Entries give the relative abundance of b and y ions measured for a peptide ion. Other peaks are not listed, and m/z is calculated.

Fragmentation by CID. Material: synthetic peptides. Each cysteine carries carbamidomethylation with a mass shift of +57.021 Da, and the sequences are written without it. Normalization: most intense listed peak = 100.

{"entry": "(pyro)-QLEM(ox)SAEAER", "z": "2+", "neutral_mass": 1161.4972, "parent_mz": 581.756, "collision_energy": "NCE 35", "Mz": [175.1190, 225.1234, 288.1428, 304.1616, 331.6588, 354.1660, 375.1987, 405.1765, 469.6978, 501.2014, 504.2412, 526.2399, 575.2784, 588.2334, 659.2705, 662.3104, 788.3131, 809.3458, 859.3502, 938.3884, 988.3928], "int": [20, 5, 3, 36, 1, 13, 96, 20, 37, 77, 100, 3, 37, 12, 28, 78, 60, 20, 30, 1, 42], "ann": ["y(1)", "b(2)", "y(5)^2+", "y(2)", "y(6)^2+", "b(3)", "y(3)", "y(7)^2+", "y(8)^2+", "b(4)", "y(4)", "y(9)^2+", "y(5)", "b(5)", "b(6)", "y(6)", "b(7)", "y(7)", "b(8)", "y(8)", "b(9)"]}

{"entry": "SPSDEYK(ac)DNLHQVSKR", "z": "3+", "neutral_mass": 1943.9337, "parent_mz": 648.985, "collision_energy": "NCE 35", "Mz": [185.0921, 272.1241, 377.7196, 387.1510, 390.2459, 434.2616, 482.6984, 489.3144, 491.2831, 516.1936, 548.7965, 596.2618, 617.3729, 633.8493, 664.7913, 679.2570, 715.3810, 728.8206, 754.4318, 778.3548, 779.9023, 821.8708, 837.4157, 849.3625, 880.9318, 885.9183, 929.4581, 964.3894, 981.5588], "int": [2, 2, 4, 5, 3, 2, 2, 5, 20, 5, 16, 2, 10, 15, 1, 2, 50, 3, 5, 2, 34, 1, 50, 2, 100, 7, 3, 4, 3], "ann": ["b(2)", "b(3)", "y(6)^2+", "b(4)", "y(3)", "y(7)^2+", "b(8)^2+", "y(4)", "y(8)^2+", "b(5)", "y(9)^2+", "b(10)^2+", "y(5)", "y(10)^2+", "b(11)^2+", "b(6)", "y(11)^2+", "b(12)^2+", "y(6)", "b(13)^2+", "y(12)^2+", "b(14)^2+", "y(13)^2+", "b(7)", "y(14)^2+", "b(15)^2+", "y(15)^2+", "b(8)", "y(8)"]}

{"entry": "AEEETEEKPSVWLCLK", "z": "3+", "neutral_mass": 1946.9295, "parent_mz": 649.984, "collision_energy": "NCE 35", "Mz": [201.0870, 330.1296, 360.1991, 420.2275, 459.1722, 501.7757, 522.2300, 533.3116, 560.2198, 565.7460, 615.2802, 630.3445, 689.2625, 694.8658, 708.3199, 719.3909, 745.3896, 809.9109, 818.3051, 844.8773, 874.4322, 901.4193, 905.4913, 938.9535, 946.4000, 1002.5441, 1229.5532], "int": [4, 3, 4, 3, 4, 18, 2, 6, 4, 12, 4, 13, 3, 12, 3, 12, 18, 25, 8, 5, 100, 3, 3, 2, 4, 5, 2], "ann": ["b(2)", "b(3)", "y(5)^2+", "y(3)", "b(4)", "y(8)^2+", "b(9)^2+", "y(4)", "b(5)", "b(10)^2+", "b(11)^2+", "y(10)^2+", "b(6)", "y(11)^2+", "b(12)^2+", "y(5)", "y(12)^2+", "y(13)^2+", "b(7)", "b(14)^2+", "y(14)^2+", "b(15)^2+", "y(7)", "y(15)^2+", "b(8)", "y(8)", "b(11)"]}

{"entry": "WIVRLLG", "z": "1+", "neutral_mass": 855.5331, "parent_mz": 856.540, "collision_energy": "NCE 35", "Mz": [300.1707, 302.2074, 399.2391, 458.3085, 555.3401, 557.3770, 668.4243, 670.4610, 781.5083], "int": [25, 1, 9, 10, 100, 14, 38, 7, 79], "ann": ["b(2)", "y(3)", "b(3)", "y(4)", "b(4)", "y(5)", "b(5)", "y(6)", "b(6)"]}

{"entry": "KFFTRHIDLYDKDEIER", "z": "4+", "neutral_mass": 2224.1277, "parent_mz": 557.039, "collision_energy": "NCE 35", "Mz": [175.1190, 304.1616, 331.1612, 386.8855, 395.2087, 409.2270, 417.2456, 423.2391, 452.7222, 465.7690, 470.2367, 515.9230, 522.2805, 523.2825, 524.2867, 534.2538, 546.2882, 579.8246, 590.7958, 601.6392, 603.6370, 648.3093, 650.6620, 661.3151, 680.3879, 684.3459, 699.6848, 704.8514, 718.8697, 773.3808, 782.9172, 789.4101, 904.4371], "int": [5, 5, 2, 5, 18, 5, 18, 2, 5, 8, 2, 12, 5, 12, 15, 10, 22, 8, 45, 12, 2, 18, 73, 45, 2, 8, 100, 8, 35, 5, 12, 5, 8], "ann": ["y(1)", "y(2)", "y(5)^2+", "b(9)^3+", "y(6)^2+", "b(6)^2+", "y(3)", "b(3)", "y(7)^2+", "b(7)^2+", "y(11)^3+", "y(12)^3+", "b(12)^3+", "b(8)^2+", "b(4)", "y(8)^2+", "y(4)", "b(9)^2+", "y(9)^2+", "y(14)^3+", "b(14)^3+", "y(10)^2+", "y(15)^3+", "y(5)", "b(5)", "b(16)^3+", "y(16)^3+", "y(11)^2+", "b(11)^2+", "y(12)^2+", "b(12)^2+", "y(6)", "y(7)"]}

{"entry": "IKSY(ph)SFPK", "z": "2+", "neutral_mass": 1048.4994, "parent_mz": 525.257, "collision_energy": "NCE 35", "Mz": [242.1863, 244.1656, 329.2183, 391.2340, 468.7150, 478.2660, 721.2957, 806.3484, 808.3277, 903.4012, 936.4227], "int": [9, 11, 1, 2, 44, 2, 6, 21, 100, 2, 3], "ann": ["b(2)", "y(2)", "b(3)", "y(3)", "y(7)^2+", "y(4)", "y(5)", "b(6)", "y(6)", "b(7)", "y(7)"]}

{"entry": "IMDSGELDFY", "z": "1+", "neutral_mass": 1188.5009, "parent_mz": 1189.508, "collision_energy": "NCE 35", "Mz": [447.1908, 504.2122, 557.2606, 633.2549, 686.3032, 743.3246, 746.3389, 830.3567, 861.3658, 945.3836, 1008.4343, 1076.4241], "int": [2, 2, 3, 20, 1, 2, 26, 5, 53, 9, 100, 2], "ann": ["b(4)", "b(5)", "y(4)", "b(6)", "y(5)", "y(6)", "b(7)", "y(7)", "b(8)", "y(8)", "b(9)", "y(9)"]}